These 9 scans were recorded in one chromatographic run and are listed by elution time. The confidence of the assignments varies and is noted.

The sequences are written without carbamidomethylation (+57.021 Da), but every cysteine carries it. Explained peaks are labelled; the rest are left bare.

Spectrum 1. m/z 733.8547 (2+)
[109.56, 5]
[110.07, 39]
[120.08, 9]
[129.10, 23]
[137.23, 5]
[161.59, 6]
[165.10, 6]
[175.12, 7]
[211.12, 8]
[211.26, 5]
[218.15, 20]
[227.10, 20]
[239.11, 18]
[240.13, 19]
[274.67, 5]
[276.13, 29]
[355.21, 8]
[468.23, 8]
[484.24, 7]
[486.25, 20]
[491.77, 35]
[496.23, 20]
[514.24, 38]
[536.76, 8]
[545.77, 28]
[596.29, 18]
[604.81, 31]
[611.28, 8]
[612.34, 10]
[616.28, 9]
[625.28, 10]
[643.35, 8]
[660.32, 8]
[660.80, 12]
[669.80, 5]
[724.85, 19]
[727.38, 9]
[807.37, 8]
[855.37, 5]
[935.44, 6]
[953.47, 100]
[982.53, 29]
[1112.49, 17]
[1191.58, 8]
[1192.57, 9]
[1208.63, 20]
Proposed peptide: no peptide assigned

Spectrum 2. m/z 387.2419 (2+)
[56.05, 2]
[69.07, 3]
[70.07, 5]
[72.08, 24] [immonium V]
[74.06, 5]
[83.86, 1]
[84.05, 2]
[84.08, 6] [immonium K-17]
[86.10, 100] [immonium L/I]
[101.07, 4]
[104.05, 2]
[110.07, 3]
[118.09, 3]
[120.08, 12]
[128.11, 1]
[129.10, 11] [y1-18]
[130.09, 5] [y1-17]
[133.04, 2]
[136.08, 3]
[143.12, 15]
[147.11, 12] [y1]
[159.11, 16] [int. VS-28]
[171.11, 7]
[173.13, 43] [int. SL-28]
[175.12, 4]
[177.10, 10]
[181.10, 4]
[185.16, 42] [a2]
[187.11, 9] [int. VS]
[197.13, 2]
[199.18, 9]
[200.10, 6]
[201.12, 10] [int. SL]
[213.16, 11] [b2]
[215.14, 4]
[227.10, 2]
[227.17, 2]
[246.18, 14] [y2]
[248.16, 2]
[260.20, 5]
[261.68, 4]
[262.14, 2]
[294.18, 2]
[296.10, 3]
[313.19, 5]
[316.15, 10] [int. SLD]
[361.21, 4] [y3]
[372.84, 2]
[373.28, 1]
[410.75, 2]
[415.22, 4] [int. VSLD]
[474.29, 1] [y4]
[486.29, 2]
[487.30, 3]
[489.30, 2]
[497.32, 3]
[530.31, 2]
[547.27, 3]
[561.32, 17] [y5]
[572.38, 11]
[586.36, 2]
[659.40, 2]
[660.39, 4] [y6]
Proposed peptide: IVSLDVK
Confidence in the match: 95%
Monoisotopic mass: 772.4695 Da
Error: -0.3 ppm
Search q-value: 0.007

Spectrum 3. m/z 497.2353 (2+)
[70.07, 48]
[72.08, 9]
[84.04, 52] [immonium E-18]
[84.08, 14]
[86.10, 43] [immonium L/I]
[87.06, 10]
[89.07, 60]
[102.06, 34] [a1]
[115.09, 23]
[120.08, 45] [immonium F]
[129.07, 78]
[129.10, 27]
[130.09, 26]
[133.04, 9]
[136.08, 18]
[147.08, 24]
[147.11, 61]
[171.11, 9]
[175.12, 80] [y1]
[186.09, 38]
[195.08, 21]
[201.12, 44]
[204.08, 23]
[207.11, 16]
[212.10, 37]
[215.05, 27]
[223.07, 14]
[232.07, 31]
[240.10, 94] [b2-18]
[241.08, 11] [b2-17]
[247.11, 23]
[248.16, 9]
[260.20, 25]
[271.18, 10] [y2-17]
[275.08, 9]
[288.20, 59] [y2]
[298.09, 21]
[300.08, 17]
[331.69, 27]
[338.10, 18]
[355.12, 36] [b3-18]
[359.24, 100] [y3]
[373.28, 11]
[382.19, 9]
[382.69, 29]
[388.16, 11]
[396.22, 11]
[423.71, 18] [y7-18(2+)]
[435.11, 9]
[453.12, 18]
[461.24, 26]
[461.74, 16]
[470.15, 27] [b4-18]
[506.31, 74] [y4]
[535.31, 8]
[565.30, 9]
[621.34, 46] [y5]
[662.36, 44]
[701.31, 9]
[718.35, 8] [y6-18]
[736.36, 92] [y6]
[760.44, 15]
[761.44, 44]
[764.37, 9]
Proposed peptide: EQDDFALR
Confidence in the match: 98%
Monoisotopic mass: 992.4563 Da
Error: -0.3 ppm
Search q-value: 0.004

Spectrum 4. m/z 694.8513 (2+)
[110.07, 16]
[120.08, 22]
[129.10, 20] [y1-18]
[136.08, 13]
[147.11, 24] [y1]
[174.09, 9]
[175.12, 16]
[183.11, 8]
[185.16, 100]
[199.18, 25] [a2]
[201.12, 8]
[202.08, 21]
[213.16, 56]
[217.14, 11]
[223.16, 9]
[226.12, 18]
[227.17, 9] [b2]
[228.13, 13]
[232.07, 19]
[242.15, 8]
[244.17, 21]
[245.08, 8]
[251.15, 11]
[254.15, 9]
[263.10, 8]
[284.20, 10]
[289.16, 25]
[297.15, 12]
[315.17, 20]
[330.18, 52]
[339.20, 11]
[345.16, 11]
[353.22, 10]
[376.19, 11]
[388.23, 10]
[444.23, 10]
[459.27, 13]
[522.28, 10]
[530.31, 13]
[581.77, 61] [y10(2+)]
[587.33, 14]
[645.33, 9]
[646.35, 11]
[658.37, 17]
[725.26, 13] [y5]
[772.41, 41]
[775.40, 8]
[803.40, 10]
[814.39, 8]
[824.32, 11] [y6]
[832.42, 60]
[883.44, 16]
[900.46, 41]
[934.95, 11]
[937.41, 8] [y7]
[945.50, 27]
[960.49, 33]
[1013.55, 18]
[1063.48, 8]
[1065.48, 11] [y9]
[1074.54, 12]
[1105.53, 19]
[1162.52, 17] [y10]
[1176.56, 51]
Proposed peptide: ILPGALVCEECK
Confidence in the match: 80%

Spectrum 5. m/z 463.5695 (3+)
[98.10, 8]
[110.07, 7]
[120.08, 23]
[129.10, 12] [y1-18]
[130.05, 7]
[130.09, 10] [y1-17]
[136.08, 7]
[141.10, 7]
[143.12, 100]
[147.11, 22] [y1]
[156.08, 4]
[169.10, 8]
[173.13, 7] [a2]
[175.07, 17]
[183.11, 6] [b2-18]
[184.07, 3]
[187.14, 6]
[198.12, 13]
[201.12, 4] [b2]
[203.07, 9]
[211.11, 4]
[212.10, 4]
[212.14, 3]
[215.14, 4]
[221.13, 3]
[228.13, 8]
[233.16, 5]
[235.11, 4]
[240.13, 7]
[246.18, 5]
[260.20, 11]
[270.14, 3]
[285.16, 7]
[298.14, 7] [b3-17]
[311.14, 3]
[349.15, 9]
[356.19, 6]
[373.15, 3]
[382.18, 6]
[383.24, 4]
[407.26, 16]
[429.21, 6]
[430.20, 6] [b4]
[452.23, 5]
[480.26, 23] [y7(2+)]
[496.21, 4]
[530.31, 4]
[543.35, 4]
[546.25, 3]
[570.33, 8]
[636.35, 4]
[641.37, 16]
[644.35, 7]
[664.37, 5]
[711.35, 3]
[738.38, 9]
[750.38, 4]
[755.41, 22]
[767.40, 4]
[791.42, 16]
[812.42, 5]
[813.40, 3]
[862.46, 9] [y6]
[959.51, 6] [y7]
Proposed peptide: ISNDPLWQKCK
Confidence in the match: 50%

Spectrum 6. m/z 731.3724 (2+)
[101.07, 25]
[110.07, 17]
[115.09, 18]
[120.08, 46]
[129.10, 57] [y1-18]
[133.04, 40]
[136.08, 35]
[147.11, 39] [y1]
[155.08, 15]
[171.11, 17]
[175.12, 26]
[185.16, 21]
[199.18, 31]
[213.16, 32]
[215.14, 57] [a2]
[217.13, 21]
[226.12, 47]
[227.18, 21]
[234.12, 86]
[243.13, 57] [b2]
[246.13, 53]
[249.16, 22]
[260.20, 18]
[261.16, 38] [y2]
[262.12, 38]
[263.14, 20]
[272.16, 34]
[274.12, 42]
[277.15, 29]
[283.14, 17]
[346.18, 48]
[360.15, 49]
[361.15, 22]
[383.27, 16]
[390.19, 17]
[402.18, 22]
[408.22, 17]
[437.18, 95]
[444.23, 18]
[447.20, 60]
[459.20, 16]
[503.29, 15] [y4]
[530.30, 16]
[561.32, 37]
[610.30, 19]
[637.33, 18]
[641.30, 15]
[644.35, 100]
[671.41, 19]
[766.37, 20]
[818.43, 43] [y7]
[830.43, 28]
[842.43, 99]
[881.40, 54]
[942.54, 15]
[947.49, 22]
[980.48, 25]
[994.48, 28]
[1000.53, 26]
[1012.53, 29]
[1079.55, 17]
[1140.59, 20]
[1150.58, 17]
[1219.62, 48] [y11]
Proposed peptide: LESSNISDILENK
Confidence in the match: 70%
Looks chimeric with: VLVAVNGGVYDVTR (2+, m/z 731.41): y1 175.12, b2 213.16, b4 383.27, y9 980.48, y10 1079.55, y11 1150.58

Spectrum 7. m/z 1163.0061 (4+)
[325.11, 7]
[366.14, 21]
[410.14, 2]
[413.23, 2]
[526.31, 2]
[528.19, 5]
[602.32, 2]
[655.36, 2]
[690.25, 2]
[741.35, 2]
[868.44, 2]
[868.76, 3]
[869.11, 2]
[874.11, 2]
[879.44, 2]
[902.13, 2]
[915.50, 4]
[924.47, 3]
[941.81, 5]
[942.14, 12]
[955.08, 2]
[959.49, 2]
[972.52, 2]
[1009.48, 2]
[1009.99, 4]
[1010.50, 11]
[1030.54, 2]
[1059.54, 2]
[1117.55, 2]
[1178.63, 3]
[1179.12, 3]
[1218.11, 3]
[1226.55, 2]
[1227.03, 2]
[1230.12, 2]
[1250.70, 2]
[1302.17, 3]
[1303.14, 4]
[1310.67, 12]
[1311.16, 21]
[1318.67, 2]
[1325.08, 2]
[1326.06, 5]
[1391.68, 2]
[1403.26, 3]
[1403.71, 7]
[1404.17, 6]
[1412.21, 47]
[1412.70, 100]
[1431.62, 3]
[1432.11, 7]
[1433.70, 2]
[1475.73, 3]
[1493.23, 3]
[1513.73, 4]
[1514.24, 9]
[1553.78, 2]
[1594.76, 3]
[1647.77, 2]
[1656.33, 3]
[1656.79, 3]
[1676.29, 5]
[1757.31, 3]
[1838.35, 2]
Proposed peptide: unknown

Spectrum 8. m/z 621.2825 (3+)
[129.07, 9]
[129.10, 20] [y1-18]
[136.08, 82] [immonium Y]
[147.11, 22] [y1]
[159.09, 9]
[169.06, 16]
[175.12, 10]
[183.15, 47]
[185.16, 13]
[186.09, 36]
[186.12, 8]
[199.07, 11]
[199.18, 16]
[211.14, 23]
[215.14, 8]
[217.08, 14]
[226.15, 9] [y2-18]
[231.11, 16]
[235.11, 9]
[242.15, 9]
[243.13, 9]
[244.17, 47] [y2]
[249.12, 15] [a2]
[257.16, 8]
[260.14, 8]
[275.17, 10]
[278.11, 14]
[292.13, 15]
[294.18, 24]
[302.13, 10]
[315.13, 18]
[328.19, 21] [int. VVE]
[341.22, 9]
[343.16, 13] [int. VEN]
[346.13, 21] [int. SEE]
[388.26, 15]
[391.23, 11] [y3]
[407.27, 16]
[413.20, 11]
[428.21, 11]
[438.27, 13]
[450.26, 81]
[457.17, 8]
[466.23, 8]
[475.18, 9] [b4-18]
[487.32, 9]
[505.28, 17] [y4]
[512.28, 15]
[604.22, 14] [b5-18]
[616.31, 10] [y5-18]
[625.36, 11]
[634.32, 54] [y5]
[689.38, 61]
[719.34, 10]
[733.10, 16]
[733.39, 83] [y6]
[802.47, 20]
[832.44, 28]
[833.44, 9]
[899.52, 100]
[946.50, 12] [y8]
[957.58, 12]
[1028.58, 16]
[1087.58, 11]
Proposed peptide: EFSEEMYNVVENFPK
Confidence in the match: 98%
Monoisotopic mass: 1860.8240 Da
Error: +0.9 ppm
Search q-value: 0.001

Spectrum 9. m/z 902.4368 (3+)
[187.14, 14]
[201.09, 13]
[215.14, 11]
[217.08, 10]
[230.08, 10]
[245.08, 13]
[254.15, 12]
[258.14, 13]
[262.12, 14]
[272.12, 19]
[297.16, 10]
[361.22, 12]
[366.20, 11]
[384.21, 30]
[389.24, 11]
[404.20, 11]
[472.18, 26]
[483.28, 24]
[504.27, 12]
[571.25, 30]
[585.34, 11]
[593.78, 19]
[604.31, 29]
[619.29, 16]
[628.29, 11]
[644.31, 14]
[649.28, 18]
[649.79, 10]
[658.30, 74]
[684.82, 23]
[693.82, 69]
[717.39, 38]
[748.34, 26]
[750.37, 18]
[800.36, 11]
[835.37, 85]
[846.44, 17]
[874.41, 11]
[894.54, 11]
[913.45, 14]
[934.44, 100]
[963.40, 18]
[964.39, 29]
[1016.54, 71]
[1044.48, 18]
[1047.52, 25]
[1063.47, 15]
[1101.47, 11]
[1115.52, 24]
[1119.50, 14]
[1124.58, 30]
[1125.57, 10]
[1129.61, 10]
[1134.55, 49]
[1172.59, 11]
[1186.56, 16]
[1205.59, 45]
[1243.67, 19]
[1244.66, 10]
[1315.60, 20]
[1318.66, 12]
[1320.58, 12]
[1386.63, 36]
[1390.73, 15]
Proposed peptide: none found
Seems to contain ions of: DNNQVADDGVESAFNLLGEINESVR (3+, m/z 902.42): b2 230.08, y3 361.22, b4 472.18, b5 571.25, y5 604.31, y6 717.39, y9 1016.54, y11 1243.67, y12 1390.73

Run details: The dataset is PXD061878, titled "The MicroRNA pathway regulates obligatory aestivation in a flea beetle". The material is from Psylliodes chrysocephalus. Recorded for this sample: material: whole body, adult females (pool of 4). Enzymatic digestion was performed using trypsin. MS/MS on Q Exactive, fragmentation by HCD.